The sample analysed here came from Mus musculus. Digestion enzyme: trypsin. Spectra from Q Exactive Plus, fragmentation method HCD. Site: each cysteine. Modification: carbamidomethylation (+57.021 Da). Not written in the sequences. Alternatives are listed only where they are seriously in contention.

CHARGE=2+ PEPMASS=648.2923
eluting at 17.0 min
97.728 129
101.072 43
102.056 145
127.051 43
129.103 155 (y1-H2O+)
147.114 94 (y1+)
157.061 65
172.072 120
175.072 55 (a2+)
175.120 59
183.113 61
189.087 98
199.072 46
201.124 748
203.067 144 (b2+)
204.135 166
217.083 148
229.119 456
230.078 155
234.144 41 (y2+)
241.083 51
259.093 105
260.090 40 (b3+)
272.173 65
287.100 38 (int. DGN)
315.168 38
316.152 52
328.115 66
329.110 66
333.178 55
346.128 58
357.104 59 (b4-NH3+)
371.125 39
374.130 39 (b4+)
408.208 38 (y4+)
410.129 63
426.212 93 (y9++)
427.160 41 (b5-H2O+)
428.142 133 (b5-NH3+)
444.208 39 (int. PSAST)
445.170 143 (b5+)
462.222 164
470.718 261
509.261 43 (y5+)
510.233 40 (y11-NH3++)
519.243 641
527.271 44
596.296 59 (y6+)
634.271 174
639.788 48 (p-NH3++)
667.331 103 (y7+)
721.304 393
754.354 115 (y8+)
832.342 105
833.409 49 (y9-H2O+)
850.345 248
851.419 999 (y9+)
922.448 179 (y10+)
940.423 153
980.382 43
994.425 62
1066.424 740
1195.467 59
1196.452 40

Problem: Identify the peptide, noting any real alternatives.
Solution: {"SDGNAPSASTSSSK": 0.99}

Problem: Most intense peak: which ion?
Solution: At m/z 851.419: y9+, corresponding to the last 9 residues (PSASTSSSK), charge 1+.